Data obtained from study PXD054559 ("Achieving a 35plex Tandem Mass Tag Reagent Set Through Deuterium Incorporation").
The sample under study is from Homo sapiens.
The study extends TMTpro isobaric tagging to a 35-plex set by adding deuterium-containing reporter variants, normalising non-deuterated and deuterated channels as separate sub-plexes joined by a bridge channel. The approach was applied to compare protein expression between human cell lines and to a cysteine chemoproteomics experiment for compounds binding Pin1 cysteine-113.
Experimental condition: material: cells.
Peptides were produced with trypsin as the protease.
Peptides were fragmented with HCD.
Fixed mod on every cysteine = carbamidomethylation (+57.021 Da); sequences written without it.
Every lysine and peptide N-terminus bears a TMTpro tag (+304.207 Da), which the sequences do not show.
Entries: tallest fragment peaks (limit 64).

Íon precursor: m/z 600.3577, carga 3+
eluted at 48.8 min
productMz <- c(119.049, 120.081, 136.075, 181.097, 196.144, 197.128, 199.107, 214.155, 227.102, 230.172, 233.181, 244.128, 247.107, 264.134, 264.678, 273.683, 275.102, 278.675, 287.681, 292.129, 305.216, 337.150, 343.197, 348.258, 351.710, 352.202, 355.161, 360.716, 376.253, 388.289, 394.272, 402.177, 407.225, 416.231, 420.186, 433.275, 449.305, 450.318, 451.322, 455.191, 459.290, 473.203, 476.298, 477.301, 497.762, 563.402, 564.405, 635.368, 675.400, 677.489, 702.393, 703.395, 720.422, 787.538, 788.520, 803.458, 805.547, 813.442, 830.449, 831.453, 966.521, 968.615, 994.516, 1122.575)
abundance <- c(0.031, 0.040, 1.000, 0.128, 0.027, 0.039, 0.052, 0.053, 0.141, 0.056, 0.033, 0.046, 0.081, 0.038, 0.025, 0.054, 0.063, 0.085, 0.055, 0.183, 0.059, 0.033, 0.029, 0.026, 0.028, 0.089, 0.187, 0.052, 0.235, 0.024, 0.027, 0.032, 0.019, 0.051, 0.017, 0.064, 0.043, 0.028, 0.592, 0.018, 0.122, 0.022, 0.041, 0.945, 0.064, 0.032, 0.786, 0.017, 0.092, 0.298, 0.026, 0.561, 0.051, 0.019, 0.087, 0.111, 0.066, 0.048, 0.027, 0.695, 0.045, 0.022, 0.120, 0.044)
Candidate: ATPEQYQILK [99%]
Mods: only the fixed ones
Precursor mass error: +1.5 ppm
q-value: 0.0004
Identified fragments:
imm Y	136.075
int TP-H2O	181.097
int TP	199.107
int PE	227.102
int QY-CO	264.134
int QY	292.129
cleaved tag	305.216
int PEQ-H2O	337.150
a1	348.258
int PEQ	355.161
b1	376.253
int QYQ	420.186
a2	449.305
y1	451.322
b2-H2O	459.290
y5-NH3++	476.298
b2	477.301
y2	564.405
a4	675.400
y3	677.489
b4	703.395
y4-H2O	787.538
y4-NH3	788.520
a5	803.458
y4	805.547
b5-H2O	813.442
b5	831.453
a6	966.521
y5	968.615
b6	994.516
b7	1122.575